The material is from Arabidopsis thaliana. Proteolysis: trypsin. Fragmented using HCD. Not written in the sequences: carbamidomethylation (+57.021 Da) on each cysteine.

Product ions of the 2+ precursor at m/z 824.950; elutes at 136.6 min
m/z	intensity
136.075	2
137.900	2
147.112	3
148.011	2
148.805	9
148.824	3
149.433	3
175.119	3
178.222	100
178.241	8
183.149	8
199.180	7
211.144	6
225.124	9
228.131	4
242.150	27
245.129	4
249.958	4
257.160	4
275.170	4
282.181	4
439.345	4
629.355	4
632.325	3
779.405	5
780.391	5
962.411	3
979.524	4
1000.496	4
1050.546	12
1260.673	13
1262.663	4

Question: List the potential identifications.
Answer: LQFPIASIFLDEQK
Posterior probability: 99%
Next best: none

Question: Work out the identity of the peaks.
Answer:
* 147.112 = y1
* 225.124 = b2-NH3
* 242.150 = b2
* 257.160 = y2-H2O
* 275.170 = y2
* 282.181 = int. PIA
* 632.325 = y5
* 779.405 = y6
* 979.524 = y8
* 1050.546 = y9
* 1260.673 = y11

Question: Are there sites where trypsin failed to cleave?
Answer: No site was missed.